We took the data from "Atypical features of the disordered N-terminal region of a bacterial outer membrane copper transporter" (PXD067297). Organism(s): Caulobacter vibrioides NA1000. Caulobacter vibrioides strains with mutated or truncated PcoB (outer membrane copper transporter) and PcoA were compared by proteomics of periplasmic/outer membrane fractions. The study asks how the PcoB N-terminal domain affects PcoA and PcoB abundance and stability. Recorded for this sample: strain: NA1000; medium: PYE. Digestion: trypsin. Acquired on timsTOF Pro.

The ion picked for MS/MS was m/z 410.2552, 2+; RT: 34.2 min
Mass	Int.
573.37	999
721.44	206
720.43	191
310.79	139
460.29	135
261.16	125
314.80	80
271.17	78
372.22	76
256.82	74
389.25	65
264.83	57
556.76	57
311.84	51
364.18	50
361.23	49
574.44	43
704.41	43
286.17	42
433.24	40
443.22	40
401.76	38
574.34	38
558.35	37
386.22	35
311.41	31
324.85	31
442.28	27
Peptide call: VFLATLR
Conf.: 99%
Modified residues: none
Formula: C39H66N10O9
Monoisotopic mass: 818.5014 Da
Precursor error: -6.8 ppm
Matched intensity: 55%
Cleavages seen: 4 of 6
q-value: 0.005
Neutral mass: 818.496 Da
Residues whose order the peaks leave open: T5-R7
Fragment assignments: {"389.25": "y3", "460.29": "y4", "573.37": "y5", "720.43": "y6", "372.22": "y3-NH3", "442.28": "y4-H2O", "286.17": "int LAT", "433.24": "int FLAT"}